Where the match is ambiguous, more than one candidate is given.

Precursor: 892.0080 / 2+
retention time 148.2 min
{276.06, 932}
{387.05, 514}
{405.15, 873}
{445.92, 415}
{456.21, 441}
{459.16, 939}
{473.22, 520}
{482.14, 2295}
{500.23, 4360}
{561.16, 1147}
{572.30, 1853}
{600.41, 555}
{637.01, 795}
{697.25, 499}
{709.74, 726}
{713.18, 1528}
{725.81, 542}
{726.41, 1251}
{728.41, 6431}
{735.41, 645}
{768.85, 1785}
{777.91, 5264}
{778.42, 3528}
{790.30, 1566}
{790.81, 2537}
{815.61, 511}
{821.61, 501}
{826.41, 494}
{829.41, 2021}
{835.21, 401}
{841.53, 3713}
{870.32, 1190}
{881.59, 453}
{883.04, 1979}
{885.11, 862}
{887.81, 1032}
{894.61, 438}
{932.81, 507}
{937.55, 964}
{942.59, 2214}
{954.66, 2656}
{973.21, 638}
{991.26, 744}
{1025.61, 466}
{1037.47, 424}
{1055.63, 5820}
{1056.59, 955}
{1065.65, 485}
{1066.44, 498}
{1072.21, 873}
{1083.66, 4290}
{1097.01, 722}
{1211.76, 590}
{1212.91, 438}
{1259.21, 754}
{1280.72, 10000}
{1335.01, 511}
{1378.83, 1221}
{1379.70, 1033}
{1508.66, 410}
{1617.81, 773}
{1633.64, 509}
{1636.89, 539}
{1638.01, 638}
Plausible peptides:
* IDETLKELLPLIEEK (prob. 99%)
Elemental formula: C81H139N17O27
Calculated monoisotopic mass: 1782.0026 Da
Precursor mass error: -0.7 ppm
Intensity explained: 53%
Backbone bonds with an ion: 10 of 14
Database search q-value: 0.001
Source protein: Pat: predicted phenylalanine aminotransferase (pat, K0NGE6)
Species: Desulfobacula toluolica
Precursor neutral mass: 1782.001 Da
Stretches of unproven order: I1-D2, E3-T4, P10-I12
Peak labels:
276.06: y2
405.15: y3
728.41: y6
841.53: y7
954.66: y8
1083.66: y9
1211.76: y10
777.91: y13^2+
459.16: b4
572.30: b5
829.41: b7
942.59: b8
1055.63: b9
1378.83: b12
1636.89: b14
500.23: y4-H2O
937.55: y8-NH3
1065.65: y9-H2O
1037.47: b9-H2O
883.04: p-H2O^2+
1056.59: b9 isotope
1212.91: y10 isotope
1379.70: b12 isotope
1638.01: b14 isotope

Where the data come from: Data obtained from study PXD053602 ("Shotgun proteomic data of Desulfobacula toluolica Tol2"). Source species: Desulfobacula toluolica Tol2. Sample conditions: strain: Tol2; material: cells. Protein cleavage by trypsin. Mass spectrometer: Bruker Daltonics amaZon series. Fragment tolerance: 0.5 m/z.